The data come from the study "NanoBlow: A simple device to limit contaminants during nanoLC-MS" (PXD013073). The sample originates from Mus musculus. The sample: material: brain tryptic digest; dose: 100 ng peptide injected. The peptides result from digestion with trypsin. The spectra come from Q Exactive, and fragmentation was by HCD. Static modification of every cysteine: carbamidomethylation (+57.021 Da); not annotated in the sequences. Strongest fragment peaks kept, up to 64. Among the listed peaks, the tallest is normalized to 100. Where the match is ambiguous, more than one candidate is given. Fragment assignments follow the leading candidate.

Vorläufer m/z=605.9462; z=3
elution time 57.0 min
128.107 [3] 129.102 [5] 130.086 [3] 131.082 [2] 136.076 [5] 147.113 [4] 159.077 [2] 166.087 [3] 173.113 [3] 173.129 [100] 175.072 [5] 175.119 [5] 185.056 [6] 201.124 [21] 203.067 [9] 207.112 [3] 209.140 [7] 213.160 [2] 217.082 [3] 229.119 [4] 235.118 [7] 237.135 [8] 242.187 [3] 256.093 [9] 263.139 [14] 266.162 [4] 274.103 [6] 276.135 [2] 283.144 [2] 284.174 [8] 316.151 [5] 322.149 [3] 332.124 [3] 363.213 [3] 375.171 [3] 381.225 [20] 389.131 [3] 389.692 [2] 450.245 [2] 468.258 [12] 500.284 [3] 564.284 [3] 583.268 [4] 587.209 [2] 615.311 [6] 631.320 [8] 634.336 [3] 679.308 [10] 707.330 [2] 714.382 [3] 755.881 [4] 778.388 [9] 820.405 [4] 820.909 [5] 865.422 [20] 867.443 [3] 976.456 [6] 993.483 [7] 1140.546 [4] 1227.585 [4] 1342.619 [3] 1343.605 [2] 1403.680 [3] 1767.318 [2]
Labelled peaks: y1 = 147.11 | y2 = 284.17 | y3 = 381.23 | y4 = 468.26 | y5 = 631.32 | y6 = 778.39 | y7 = 865.42 | y8 = 993.48 | y9 = 1140.55 | y10 = 1227.59 | y11 = 1342.62 | y12++ = 707.33 | b2 = 201.12 | b3 = 316.15 | y1-H2O = 129.10 | y1-NH3 = 130.09 | y2-H2O = 266.16 | y3-H2O = 363.21 | y4-H2O = 450.25 | y8-NH3 = 976.46 | a2 = 173.13 | SA-CO internal = 131.08 | SA internal = 159.08 | DS-CO internal = 175.07 | DS-H2O internal = 185.06 | DS internal = 203.07 | LD internal = 229.12 | PH internal = 235.12 | DSA-H2O internal = 256.09 | DSA internal = 274.10 | FQ internal = 276.14 | SPH internal = 322.15 | DSAD internal = 389.13 | imm Y = 136.08
Call: SLDSADSFQSFYSPHK, firm, 99%
Elemental formula: C81H114N20O28; Explained intensity: 72%; Cleavages seen: 14 of 15; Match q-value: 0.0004; Source protein: Syntaxin-binding protein 1 (Stxbp1, O08599); Organism: Mus musculus; Cleavage: one end was not made by the enzyme; Order not fixed by the main ion series: S1-L2